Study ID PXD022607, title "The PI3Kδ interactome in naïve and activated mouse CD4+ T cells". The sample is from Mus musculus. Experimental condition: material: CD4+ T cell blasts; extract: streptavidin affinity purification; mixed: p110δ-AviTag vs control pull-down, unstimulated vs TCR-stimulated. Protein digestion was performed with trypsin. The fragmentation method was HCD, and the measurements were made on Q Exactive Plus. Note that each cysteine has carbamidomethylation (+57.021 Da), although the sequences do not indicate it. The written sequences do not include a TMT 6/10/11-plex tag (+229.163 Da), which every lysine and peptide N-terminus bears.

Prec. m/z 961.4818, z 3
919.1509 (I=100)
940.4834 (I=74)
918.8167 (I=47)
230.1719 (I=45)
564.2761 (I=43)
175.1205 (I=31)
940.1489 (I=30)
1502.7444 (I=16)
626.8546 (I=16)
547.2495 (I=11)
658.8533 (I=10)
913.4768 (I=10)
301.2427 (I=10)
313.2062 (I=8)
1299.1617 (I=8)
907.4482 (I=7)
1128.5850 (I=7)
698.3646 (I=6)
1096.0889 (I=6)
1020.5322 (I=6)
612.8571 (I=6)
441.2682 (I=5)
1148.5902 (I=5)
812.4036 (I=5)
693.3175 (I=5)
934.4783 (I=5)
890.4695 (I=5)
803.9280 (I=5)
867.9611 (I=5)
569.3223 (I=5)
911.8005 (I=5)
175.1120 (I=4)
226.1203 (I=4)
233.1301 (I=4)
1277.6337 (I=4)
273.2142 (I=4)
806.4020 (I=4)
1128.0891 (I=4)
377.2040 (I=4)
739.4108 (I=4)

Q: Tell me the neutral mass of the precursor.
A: 2881.424 Da, where the mass equals 3 times (m/z − 1.00728).

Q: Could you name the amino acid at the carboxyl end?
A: Arginine, i.e. R.

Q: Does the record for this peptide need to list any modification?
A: Yes. To report: oxidation on M1 and oxidation on M6.

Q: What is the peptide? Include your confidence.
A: {"M[+15.9949]QQENM[+15.9949]KPQEQLTLEPYER": "secure"}

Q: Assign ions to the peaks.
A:
y1 175.1205
y4 564.2761
y5 693.3175
y6 806.4020
y7 907.4482
y8 1020.5322
y9 1148.5902
y10 1277.6337
y12 1502.7444
b1 377.2040
y4-NH3 547.2495
b3-CH4SO 569.3223
b4-CH4SO 698.3646
b5-CH4SO 812.4036
parent-CH4SO^3+ 940.1489
parent-CH4SO^3+ isotope 940.4834